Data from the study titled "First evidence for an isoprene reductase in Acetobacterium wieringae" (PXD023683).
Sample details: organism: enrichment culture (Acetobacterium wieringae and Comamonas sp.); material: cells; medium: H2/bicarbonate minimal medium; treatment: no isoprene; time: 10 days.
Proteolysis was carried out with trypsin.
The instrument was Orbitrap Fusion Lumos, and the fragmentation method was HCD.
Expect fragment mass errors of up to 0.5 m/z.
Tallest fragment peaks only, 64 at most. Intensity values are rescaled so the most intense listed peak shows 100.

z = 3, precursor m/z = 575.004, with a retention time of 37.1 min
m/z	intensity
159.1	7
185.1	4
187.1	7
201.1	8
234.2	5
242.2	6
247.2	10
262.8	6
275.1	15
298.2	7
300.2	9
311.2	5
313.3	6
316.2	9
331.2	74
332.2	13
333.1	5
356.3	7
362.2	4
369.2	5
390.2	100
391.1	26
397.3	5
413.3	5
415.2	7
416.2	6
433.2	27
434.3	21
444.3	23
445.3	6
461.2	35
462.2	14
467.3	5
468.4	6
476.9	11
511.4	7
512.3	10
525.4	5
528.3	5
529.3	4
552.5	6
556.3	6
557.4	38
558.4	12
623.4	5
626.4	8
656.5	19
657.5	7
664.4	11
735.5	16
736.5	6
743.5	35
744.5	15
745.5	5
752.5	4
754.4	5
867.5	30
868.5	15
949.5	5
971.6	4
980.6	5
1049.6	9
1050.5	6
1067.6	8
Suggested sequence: IKNPVAEDLSVIIPSK (confident, 99%)
Modifications: none; Chemical formula: C78H135N19O24; Calculated monoisotopic mass: 1721.9927 Da; Neutral mass: 1721.990 Da; Order not fixed by the main ion series: I1-K2, P4-V5, S15-K16
Labelled peaks:
331.2: y3
557.4: y5
743.5: y7
867.5: b8
444.3: y4
656.5: y6
735.5: b7-NH3
744.5: y7 13C
868.5: b8 13C
558.4: y5 13C
1049.6: b10-H2O
1067.6: b10
356.3: b3
657.5: y6 13C
445.3: y4 13C
242.2: b2
552.5: b5
1050.5: b10-H2O 13C
313.3: y3-H2O
234.2: y2
980.6: b9
623.4: b6
752.5: b7
971.6: y9